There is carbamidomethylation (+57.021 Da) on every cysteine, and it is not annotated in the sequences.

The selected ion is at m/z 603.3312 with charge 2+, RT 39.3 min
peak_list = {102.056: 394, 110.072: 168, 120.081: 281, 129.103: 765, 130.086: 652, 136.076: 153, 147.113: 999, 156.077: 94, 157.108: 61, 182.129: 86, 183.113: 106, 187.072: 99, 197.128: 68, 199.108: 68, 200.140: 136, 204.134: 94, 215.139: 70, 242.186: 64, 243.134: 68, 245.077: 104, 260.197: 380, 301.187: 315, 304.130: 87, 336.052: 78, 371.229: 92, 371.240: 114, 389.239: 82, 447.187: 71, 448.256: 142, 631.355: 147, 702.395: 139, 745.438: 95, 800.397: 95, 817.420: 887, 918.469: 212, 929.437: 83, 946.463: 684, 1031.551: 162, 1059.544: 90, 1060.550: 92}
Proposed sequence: RLTPYADELK, probability 99%
Share of listed intensity explained: 80%
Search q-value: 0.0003
Protein match: Apolipoprotein A-IV (APOA4, F6RZ27)
Position in protein: 203-212
Organism: Equus caballus
Peaks accounted for: 102.06 is immonium E | 129.10 is y1-H2O | 130.09 is y1-NH3 | 136.08 is immonium Y | 147.11 is y1 | 187.07 is internal-AD | 197.13 is internal-LT-H2O | 199.11 is internal-TP | 215.14 is internal-LT | 242.19 is y2-H2O | 243.13 is internal-EL | 245.08 is internal-DE | 260.20 is y2 | 371.23 is y3-H2O | 371.24 is b3 | 389.24 is y3 | 447.19 is internal-PYAD | 631.36 is b5 | 702.40 is b6 | 800.40 is b7-NH3 | 817.42 is b7 | 918.47 is a8 | 929.44 is b8-NH3 | 946.46 is b8 | 1031.55 is a9 | 1059.54 is b9 | 1060.55 is b9 isotope

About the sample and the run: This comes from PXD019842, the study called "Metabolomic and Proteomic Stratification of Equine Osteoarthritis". Sample organism: Equus caballus. Sample conditions: material: synovial fluid; extract: ProteoMiner depleted. Protease: trypsin. Tandem mass spectra were obtained on Q Exactive.